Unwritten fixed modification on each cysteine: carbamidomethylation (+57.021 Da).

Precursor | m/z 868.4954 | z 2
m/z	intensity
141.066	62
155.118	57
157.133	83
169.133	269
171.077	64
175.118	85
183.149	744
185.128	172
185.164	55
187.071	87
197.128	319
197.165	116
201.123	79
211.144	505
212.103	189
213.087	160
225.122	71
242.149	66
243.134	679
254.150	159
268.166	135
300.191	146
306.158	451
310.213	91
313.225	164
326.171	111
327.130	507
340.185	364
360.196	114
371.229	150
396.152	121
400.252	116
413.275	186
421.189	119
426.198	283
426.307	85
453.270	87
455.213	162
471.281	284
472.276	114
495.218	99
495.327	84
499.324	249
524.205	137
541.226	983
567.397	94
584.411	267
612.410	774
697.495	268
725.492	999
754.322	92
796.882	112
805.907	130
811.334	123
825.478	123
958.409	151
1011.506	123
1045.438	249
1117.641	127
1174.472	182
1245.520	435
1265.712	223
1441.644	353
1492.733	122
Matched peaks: 471.281 (y4), 1011.506 (y9), 400.252 (b4), 499.324 (b5), 612.410 (b6), 725.492 (b7), 1265.712 (b12), 243.134 (y2-H2O), 453.270 (y4-H2O), 584.411 (a6), 697.495 (a7), 300.191 (internal SLV), 326.171 (internal DPI), 327.130 (internal PND), 340.185 (internal PIE), 371.229 (internal ASLV), 413.275 (internal SLVL), 426.198 (internal PNDV), 455.213 (internal DPIE), 541.226 (internal PNDVD)
Sequence: KASLVLIPNDVDPIEL
Confidence: 80%
Neutral mass: 1734.976 Da

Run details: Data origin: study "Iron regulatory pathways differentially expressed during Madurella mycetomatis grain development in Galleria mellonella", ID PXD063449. Species sampled: Madurella mycetomatis. Sample details: strain: MM55; material: mycelia; treatment: iron limitation; time: 7 days; medium: iron-deplete yeast nitrogen base with glucose and glutamine, pH 6.5; extract: SDS lysate, FASP tryptic digest. The digesting enzyme was trypsin. The fragmentation method was HCD, and the measurements were made on Q Exactive.